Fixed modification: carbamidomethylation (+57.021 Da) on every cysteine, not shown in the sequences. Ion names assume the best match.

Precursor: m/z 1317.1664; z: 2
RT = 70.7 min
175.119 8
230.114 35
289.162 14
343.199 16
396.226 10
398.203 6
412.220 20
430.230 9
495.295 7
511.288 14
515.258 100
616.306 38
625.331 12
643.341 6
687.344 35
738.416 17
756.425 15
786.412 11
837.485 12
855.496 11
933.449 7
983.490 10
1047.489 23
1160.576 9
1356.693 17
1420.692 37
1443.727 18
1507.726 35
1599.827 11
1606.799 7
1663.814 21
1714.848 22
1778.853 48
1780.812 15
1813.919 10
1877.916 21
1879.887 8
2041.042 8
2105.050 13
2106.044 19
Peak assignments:
175.12 → y1 +R
289.16 → y2 +N
515.26 → y4 +PE
616.31 → y5 +T
687.34 → y6 +A
786.41 → y7 +V
933.45 → y8 +M(+15.99)
1047.49 → y9 +N
1160.58 → y10 +I
1420.69 → y12 +PY
1507.73 → y13 +S
1606.80 → y14 +V
1663.81 → y15 +G
1778.85 → y16 +N(+0.98)
1877.92 → y17 +V
2105.05 → y20 +GGL
230.11 → b2 +TQ
343.20 → b3 +L
430.23 → b4 +S
643.34 → b7 +VGG
756.43 → b8 +L
855.50 → b9 +V
983.49 → y9-CH4SO
1356.69 → y12-CH4SO
1443.73 → y13-CH4SO
1714.85 → y16-CH4SO
1813.92 → y17-CH4SO
2041.04 → y20-CH4SO
412.22 → b4-H2O
511.29 → b5-H2O
625.33 → b7-H2O
738.42 → b8-H2O
837.49 → b9-H2O
2106.04 → y20 13C
What it could be:
1) TQLSVGGLVN(+0.98)GVSPYINM(+15.99)VATPENR - 0.99
Chemical formula: C113H185N31O39S
Theoretical neutral mass: 2632.3167 Da
Backbone bonds with an ion: 20 of 24
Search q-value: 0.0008
Neutral mass: 2632.318 Da

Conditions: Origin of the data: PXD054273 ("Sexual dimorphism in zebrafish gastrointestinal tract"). organism=Danio rerio. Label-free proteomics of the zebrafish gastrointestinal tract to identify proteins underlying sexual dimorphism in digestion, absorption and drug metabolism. GI tract homogenized in 1% SDS with sonication; proteins run ~2 cm into 12% SDS-PAGE, in-gel reduction, alkylation and trypsin digestion; peptides extracted with formic acid/acetonitrile; label-free LC-MS/MS on Q Exactive HF. The sample: material: gastrointestinal tract. The proteins underwent trypsin digestion. Acquisition details: instrument Q Exactive HF, fragmentation HCD.